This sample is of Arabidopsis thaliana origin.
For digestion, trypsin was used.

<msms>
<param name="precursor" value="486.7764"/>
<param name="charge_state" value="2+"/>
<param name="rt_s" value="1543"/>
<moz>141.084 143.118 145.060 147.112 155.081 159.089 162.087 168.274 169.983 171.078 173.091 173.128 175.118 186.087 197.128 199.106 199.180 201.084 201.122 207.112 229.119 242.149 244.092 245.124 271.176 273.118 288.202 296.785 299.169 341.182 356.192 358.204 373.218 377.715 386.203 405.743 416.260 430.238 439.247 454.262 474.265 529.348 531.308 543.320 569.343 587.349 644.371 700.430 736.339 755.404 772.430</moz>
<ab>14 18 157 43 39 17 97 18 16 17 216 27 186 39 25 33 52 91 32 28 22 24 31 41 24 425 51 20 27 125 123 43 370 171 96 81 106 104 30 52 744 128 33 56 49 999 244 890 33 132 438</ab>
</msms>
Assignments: y1 +R = 175.12 | y3 +PT = 373.22 | y4 +T = 474.27 | y5 +L = 587.35 | y6 +L = 700.43 | b2 +SG = 145.06 | b3 +Q = 273.12 | b4 +L = 386.20 | y3-NH3 = 356.19 | y5-H2O = 569.34 | y7-H2O²⁺ = 405.74 | a3 = 245.12 | a4 = 358.20 | int GQ = 186.09 | int TP = 199.11 | int QL = 242.15 | int GQL = 299.17
First choice: SGQLLTPTR
Confidence: secure
Other contenders: none in contention
Precursor mass error: -1.8 ppm; Bond coverage: 6 of 8; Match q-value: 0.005; Residues the ladder does not order: S1-G2, P7-T8